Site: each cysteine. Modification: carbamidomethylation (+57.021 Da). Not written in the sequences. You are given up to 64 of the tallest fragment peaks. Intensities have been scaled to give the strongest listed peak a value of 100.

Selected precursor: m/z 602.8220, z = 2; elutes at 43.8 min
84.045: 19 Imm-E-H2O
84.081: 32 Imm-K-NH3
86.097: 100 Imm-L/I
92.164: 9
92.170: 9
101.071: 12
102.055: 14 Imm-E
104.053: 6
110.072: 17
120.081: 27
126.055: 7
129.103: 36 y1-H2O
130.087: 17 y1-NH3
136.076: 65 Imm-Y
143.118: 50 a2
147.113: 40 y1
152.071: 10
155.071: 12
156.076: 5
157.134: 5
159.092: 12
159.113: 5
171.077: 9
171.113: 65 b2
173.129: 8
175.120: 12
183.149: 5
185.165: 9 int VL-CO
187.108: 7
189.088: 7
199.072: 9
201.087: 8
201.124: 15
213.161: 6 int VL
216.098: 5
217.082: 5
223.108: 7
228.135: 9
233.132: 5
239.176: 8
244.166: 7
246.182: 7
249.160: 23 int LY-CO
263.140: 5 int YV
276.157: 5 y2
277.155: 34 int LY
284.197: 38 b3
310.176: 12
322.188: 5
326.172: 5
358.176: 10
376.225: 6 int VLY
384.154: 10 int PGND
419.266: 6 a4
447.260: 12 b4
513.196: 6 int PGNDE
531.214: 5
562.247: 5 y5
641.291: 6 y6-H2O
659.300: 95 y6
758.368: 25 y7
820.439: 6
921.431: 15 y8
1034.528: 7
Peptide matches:
  AVLYVPGNDEK: firm, 99%
Calculated monoisotopic mass: 1203.6136 Da | Matched intensity: 70% | Bonds covered: 7 of 10 | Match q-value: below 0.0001 | From protein: Citramalyl-CoA lyase, mitochondrial (Clybl, Q8R4N0) | Species: Mus musculus | Measured neutral mass: 1203.629 Da | Residues whose order the peaks leave open: A1-V2, G7-D9

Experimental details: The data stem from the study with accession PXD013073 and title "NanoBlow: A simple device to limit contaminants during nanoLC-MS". The sample analysed here came from Mus musculus. Sample details: material: brain tryptic digest; dose: 100 ng peptide injected. Protein digestion was performed with trypsin. Measured on Q Exactive (HCD).